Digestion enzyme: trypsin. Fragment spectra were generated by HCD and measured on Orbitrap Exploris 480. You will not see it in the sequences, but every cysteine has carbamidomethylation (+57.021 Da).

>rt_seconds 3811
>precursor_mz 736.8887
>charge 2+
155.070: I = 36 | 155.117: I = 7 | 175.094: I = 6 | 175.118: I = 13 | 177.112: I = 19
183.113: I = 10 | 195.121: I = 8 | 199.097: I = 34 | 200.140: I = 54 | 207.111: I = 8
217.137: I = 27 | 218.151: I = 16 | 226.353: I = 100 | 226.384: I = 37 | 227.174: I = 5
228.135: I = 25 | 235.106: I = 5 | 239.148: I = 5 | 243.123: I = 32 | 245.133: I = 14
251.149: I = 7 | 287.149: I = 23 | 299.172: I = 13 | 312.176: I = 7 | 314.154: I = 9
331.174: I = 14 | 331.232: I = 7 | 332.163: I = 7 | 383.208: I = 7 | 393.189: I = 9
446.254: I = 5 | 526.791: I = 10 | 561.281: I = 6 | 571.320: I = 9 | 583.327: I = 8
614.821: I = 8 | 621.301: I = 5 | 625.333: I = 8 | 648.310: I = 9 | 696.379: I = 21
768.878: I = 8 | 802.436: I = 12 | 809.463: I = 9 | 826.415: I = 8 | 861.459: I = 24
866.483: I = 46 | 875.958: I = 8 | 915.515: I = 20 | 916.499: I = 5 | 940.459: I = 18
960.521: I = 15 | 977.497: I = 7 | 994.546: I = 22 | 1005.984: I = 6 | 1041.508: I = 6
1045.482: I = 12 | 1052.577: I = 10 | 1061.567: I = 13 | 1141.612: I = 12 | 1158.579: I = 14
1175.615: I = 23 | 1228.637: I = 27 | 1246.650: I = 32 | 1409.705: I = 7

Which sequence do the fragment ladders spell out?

For the precursor at m/z 736.8887 in charge state 2+, the neutral mass is 1471.763 Da.

y ions in order from the C-terminus, measured from water plus a proton (19.018):
y1 175.118: +156.100 = R
y2 312.176: +137.058 = H
y3 383.208: +71.032 = A
y5 625.333: +242.125 = a gap that may be E + L/I, or K + N (this step gives no order)
y6 696.379: +71.046 = A
y7 809.463: +113.084 = L/I
y8 866.483: +57.020 = G
y9 994.546: +128.063 = Q
y10 1141.612: +147.066 = F
y11 1228.637: +87.025 = S
From the final y ion to the whole peptide (MH+): 244.13 = a gap that may be F + P, or L/I + M (this step gives no order)

The b-ion series, read from the N-terminus, with a start of 1.007 (one proton):
b2 245.133: +244.126 = a gap that may be F + P, or L/I + M (this step gives no order)
b3 332.163: +87.030 = S

These steps get as far as [gap 244.126]SFQGLA[gap 242.125]AHR, leaving the gaps open. I and L are not distinguished.

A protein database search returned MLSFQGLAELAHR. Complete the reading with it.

ML accounts for the 244.126 gap (calc. 244.125).
EL accounts for the 242.125 gap (calc. 242.127).
Calculated mass 1471.761 Da; observed 1471.763 Da.

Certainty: very high
Annotation: y1+ = 175.118 | y2+ = 312.176 | y3+ = 383.208 | y5+ = 625.333 | y6+ = 696.379 | y7+ = 809.463 | y8+ = 866.483 | y9+ = 994.546 | y10+ = 1141.612 | y10++ = 571.320 | y11+ = 1228.637 | y11++ = 614.821 | b2+ = 245.133 | b3+ = 332.163 | y9-NH3+ = 977.497 | b3-H2O+ = 314.154 | a2+ = 217.137
Probable co-eluting peptide: NLANTVTEEILEK, 2+, precursor 737.39. Ions: b2+ = 228.135 | b3+ = 299.172 | y7+ = 861.459 | y8+ = 960.521 | y9+ = 1061.567 | y10+ = 1175.615 | y11+ = 1246.650